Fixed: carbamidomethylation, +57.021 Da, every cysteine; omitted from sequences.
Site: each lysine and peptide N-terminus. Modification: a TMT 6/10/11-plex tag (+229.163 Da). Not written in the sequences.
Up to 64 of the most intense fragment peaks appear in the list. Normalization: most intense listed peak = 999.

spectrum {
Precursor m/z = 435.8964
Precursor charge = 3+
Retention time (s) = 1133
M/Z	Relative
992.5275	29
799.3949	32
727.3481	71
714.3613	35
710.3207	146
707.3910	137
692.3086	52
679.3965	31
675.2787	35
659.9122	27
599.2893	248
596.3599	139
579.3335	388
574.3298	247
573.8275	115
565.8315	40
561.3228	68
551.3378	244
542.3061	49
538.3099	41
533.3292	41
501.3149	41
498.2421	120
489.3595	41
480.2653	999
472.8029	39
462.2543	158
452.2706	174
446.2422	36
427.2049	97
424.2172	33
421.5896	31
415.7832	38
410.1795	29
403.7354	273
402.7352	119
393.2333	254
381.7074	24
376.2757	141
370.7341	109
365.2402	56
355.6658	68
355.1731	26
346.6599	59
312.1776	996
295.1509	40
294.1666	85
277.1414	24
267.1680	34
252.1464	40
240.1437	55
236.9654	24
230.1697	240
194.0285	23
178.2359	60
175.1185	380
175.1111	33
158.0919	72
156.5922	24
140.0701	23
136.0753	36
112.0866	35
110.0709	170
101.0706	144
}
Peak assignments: y1 +R 175.12, y2 +H 312.18, y2^2 156.59, y3 +D 427.20, y4 +A 498.24, y5 +T 599.29, y6 +Q 727.35, b1 +Y 393.23, b2 +S 480.27, b3 +V 579.33, b4 +Q 707.39, y1-NH3 158.09, y2-H2O 294.17, y2-NH3 295.15, y3-NH3 410.18, y6-NH3 710.32, y6-H2O^2 355.17, y6-NH3^2 355.67, b2-H2O 462.25, b3-H2O 561.32, a1 365.24, a2 452.27, a3 551.34, a4 679.40, immonium Q 101.07, immonium H 110.07, immonium R-NH3 112.09, immonium Y 136.08, intact tag 230.17
Interpretation: YSVQTADHR - very high
PTMs: only the fixed ones
Molecular formula: C53[13C]4H89N16[15N]O18
Calculated mass: 1304.6676 Da
Bond coverage: 8 of 8
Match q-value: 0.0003
Organism: Felis catus
Neutral mass: 1304.667 Da
Residues whose order the peaks leave open: none

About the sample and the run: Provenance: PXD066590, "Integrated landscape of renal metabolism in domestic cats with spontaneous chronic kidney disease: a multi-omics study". The sample originates from Felis catus. Conditions of this sample: material: kidney medulla. The enzyme used for digestion was trypsin. The mass spectrometer was Orbitrap Fusion Lumos.